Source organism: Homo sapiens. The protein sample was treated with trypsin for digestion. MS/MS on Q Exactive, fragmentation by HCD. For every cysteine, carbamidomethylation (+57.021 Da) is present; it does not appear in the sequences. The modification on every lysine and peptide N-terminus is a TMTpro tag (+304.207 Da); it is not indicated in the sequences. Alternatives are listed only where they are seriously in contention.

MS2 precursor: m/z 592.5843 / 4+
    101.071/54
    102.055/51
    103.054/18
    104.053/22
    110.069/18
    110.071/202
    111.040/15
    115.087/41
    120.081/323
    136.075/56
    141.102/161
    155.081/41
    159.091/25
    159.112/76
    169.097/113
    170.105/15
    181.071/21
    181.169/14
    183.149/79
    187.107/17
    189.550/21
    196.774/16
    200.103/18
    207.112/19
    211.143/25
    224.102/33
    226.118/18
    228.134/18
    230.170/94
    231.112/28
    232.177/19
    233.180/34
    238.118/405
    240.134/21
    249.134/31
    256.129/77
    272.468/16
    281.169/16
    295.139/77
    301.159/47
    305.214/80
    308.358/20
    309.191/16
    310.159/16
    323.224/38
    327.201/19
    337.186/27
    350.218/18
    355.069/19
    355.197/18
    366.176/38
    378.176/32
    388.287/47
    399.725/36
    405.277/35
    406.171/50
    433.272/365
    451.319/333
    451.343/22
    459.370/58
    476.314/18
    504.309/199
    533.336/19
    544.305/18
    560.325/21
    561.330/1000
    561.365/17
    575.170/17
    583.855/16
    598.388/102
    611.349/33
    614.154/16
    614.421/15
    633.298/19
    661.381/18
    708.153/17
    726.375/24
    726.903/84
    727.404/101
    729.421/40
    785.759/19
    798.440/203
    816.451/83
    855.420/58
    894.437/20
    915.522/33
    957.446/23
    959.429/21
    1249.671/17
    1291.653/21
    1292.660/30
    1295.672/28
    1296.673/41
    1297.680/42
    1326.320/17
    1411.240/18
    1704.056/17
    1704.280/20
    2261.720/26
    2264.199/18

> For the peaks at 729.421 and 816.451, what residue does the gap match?
The match is serine (S): gap 87.030, residue mass 87.032.

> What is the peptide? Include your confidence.
QAGPASVPLRTEEEFK
Estimated confidence: near certain

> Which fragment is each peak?
ion	m/z
Imm-Q	101.071
Imm-E	102.055
Imm-F	120.081
internal PA-CO	141.102
internal GP	155.081
internal SV-CO	159.112
internal PA	169.097
internal PL-CO	183.149
internal SV	187.107
internal PL	211.143
internal AGP	226.118
internal PAS-H2O	238.118
internal PAS	256.129
tag ion	305.214
internal PASV	355.197
a1	405.277
b1	433.272
y1	451.319
a2	476.314
b2	504.309
a3	533.336
b3-NH3	544.305
b3	561.330
y2	598.388
internal PLRTEE	726.375
y9++	726.903
y9++ 13C	727.404
b5	729.421
b6-H2O	798.440
b6	816.451
b7	915.522